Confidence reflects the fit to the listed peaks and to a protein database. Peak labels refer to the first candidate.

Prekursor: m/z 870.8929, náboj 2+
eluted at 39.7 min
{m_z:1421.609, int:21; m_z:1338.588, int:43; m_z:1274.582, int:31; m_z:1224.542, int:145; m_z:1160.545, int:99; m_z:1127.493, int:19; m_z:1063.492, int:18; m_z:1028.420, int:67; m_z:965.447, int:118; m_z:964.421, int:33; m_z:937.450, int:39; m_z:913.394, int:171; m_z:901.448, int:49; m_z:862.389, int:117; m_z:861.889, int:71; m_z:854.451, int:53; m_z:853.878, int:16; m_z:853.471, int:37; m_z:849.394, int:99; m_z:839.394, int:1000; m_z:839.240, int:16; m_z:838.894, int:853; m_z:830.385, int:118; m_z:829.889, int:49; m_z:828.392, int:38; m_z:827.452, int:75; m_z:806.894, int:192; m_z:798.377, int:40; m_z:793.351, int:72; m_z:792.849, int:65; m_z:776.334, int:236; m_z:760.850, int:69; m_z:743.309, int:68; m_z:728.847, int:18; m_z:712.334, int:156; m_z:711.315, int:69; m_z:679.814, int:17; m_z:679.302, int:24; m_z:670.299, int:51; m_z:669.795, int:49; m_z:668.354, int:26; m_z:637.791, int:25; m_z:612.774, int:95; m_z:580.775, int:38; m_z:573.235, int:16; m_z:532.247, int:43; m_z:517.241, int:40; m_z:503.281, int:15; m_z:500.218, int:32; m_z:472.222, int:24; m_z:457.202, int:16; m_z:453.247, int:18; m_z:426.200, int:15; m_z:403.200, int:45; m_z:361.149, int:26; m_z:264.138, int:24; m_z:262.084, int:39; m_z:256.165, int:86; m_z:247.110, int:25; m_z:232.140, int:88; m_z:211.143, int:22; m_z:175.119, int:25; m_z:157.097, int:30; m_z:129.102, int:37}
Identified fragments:
* 175.12 = y1
* 232.14 = y2
* 532.25 = y6
* 776.33 = y8
* 913.39 = y9
* 457.20 = y9^2
* 1028.42 = y10
* 1127.49 = y11
* 1224.54 = y12
* 612.77 = y12^2
* 1338.59 = y13
* 669.80 = y13^2
* 743.31 = y14^2
* 792.85 = y15^2
* 157.10 = b2
* 256.17 = b3
* 403.20 = b4
* 517.24 = b5
* 828.39 = b8
* 965.45 = b9
* 712.33 = y8-CH4SO
* 849.39 = y9-CH4SO
* 964.42 = y10-CH4SO
* 1063.49 = y11-CH4SO
* 1160.55 = y12-CH4SO
* 580.78 = y12-CH4SO^2
* 1274.58 = y13-CH4SO
* 711.32 = y14-CH4SO^2
* 760.85 = y15-CH4SO^2
* 453.25 = b5-CH4SO
* 500.22 = b5-NH3
* 901.45 = b9-CH4SO
* 129.10 = a2
* 937.45 = a9
* 838.89 = precursor-CH4SO^2
* 861.89 = precursor-H2O^2
* 262.08 = int. M[Oxidation]GG
* 426.20 = int. NPVD
* 670.30 = y13^2+i
* 793.35 = y15^2+i
* 839.39 = precursor-CH4SO^2+i
* 862.39 = precursor-H2O^2+i
Sequences that fit:
1. GVVM[Oxidation]NPVDHPM[Oxidation]GGGEGR (almost certain)
Modified residues: oxidation on M4 and oxidation on M11
Molecular formula: C70H113N23O25S2
Explained intensity: 84%
Cleavages seen: 11 of 16
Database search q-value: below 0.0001
Order not shown by the fragments: G1-V2, P10-M11, G12-E15

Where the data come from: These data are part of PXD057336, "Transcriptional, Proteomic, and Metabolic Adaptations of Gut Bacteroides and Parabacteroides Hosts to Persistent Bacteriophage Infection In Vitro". The enzyme used for digestion was trypsin. Fragmentation by HCD; spectra measured on Orbitrap Exploris 480.